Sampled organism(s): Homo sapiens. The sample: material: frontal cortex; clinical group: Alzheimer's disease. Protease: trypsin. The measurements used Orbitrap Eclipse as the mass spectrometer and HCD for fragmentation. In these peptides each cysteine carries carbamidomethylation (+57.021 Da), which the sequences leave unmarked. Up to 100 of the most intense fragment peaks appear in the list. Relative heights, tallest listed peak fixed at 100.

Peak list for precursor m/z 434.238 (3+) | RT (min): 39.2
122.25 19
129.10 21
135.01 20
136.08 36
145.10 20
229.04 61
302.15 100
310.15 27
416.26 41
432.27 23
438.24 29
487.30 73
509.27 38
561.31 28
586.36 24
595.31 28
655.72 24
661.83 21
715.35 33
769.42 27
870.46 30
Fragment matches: 487.30 -> y4, 416.26 -> y3, 136.08 -> imm(Y), 715.35 -> b6, 438.24 -> b4, 586.36 -> y5
Ranked matches:
1. KPPDYNVALQR, probability 90%
Chemical formula: C58H93N17O17 | Calculated mass: 1299.6935 Da | Matched intensity: 33% | Cleavages seen: 4 of 10 | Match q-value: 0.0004 | Protein match: Rap guanine nucleotide exchange factor 2 (RAPGEF2, Q9Y4G8) | Location: 1424-1434 | Protein's organism: Homo sapiens | Stretches of unproven order: K1-D4, Y5-N6, L9-R11